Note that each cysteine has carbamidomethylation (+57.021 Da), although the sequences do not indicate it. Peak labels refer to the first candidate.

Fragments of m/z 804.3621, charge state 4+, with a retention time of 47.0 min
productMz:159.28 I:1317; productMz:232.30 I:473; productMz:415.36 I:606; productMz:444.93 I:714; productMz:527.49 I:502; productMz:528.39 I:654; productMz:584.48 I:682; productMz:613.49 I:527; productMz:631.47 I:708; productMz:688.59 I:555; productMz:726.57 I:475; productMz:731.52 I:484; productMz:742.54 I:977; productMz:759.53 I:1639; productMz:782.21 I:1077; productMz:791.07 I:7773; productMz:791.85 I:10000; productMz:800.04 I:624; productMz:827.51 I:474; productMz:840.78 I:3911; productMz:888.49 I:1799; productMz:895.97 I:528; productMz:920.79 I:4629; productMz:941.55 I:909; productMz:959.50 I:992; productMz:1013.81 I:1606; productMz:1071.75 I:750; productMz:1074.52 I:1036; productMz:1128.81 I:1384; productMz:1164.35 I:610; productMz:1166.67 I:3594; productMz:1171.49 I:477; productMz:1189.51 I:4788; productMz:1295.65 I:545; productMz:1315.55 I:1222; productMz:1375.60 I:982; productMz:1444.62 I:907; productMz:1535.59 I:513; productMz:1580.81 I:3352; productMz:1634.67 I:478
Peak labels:
y(6): 726.57
y(7): 827.51
y(8): 941.55
y(10): 1166.67
y(11): 1295.65
y(13) 2+: 742.54
y(14): 1580.81
y(14) 2+: 791.07
y(15) 2+: 840.78
y(16) 2+: 920.79
y(17) 2+: 1013.81
y(20) 2+: 1164.35
y(23) 3+: 895.97
b(5): 631.47
b(7): 888.49
b(7) 2+: 444.93
b(8): 959.50
b(9): 1074.52
b(10): 1189.51
b(11): 1375.60
b(11) 2+: 688.59
b(12): 1535.59
b(13): 1634.67
y(14)-H2O 2+: 782.21
b(5)-H2O: 613.49
b(10)-H2O: 1171.49
b(6) or b(12)-H2O 2+: 759.53
y(19) 2+ or b(19)-H2O 2+: 1128.81
p-H2O 4+: 800.04
imm. W: 159.28
Ranking:
1. HYQTTQEADDWCVPSTEPKNTSTYRVT - very strong
PTMs: only the fixed ones
Molecular formula: C137H204N38O50S
Calculated mass: 3213.4309 Da
Error: -3.6 ppm
Bonds covered: 15 of 26
Stretches of unproven order: H1-T4, Q6-E7, S15-T16, P18-K19, S22-T27

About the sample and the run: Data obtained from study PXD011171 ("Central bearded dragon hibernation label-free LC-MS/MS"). Taxonomy: Pogona vitticeps. Digestion of the proteins employed trypsin. Recorded on Orbitrap Fusion Lumos. Expect fragment mass errors of up to 0.5 m/z.